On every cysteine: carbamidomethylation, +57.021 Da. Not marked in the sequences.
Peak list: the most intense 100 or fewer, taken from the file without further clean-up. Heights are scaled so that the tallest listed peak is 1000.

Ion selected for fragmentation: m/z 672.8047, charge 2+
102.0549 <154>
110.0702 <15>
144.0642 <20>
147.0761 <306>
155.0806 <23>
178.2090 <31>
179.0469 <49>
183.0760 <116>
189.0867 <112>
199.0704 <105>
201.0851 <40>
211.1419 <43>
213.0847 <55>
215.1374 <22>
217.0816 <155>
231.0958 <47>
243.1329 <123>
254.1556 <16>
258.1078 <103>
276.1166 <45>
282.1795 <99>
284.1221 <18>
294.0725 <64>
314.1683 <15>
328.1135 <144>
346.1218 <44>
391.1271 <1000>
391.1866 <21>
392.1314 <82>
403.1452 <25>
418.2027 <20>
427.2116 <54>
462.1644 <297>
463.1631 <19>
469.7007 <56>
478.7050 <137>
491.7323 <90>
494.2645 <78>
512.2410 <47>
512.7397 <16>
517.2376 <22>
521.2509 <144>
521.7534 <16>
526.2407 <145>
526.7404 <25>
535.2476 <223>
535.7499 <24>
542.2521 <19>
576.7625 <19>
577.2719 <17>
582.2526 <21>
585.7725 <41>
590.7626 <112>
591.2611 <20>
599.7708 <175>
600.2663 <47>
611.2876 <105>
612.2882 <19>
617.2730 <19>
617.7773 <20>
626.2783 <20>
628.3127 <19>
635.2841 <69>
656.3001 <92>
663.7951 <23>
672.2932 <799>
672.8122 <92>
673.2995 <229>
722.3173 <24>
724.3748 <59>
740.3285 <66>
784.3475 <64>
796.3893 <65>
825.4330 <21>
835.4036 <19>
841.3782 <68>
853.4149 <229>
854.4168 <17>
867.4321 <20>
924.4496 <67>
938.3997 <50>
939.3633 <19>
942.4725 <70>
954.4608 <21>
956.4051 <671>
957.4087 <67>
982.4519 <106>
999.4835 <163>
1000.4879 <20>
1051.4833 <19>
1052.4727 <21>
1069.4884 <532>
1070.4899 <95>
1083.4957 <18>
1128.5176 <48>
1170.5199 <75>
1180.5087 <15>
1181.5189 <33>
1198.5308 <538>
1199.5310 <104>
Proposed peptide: DTEGPRQGDLEAG
Reliability: 99%
Theoretical neutral mass: 1343.5953 Da
Error: -0.4 ppm
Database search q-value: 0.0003
Observed mass: 1343.595 Da
Cleavage: one end was not made by the enzyme
Assigned peaks: 102.0549 is immonium E | 147.0761 is y2 | 155.0806 is internal GP | 183.0760 is internal EA-H2O | 189.0867 is a2 | 199.0704 is b2-H2O | 201.0851 is internal EA | 213.0847 is internal TE-H2O | 215.1374 is internal LE-CO | 217.0816 is b2 | 231.0958 is internal TE | 243.1329 is internal LE | 254.1556 is internal PR | 258.1078 is y3-H2O | 276.1166 is y3 | 284.1221 is internal EGP | 314.1683 is internal LEA | 328.1135 is b3-H2O | 346.1218 is b3 | 403.1452 is b4 | 469.7007 is b9-H2O^2+ | 478.7050 is b9^2+ | 491.7323 is y10-NH3^2+ | 526.2407 is b10-H2O^2+ | 526.7404 is b10-H2O^2+ 13C | 535.2476 is b10^2+ | 535.7499 is b10^2+ 13C | 590.7626 is b11-H2O^2+ | 591.2611 is b11-H2O^2+ 13C | 599.7708 is b11^2+ | 600.2663 is b11^2+ 13C | 626.2783 is b12-H2O^2+ | 628.3127 is a6 | 635.2841 is b12^2+ | 656.3001 is b6 | 663.7951 is parent-H2O^2+ | 672.8122 is parent^2+ | 841.3782 is b8 | 924.4496 is y9-H2O | 938.3997 is b9-H2O | 956.4051 is b9 | 957.4087 is b9 13C | 982.4519 is y10-NH3 | 999.4835 is y10 | 1000.4879 is y10 13C | 1051.4833 is b10-H2O | 1052.4727 is b10-H2O 13C | 1069.4884 is b10 | 1070.4899 is b10 13C | 1128.5176 is y11 | 1170.5199 is a11 | 1198.5308 is b11 | 1199.5310 is b11 13C

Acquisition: Experimental condition: run type: standard; material: synthetic tryptic peptide pool. The mass spectrometer used was Orbitrap Fusion ETD, with HCD as the fragmentation method. Origin: chemical peptide synthesis.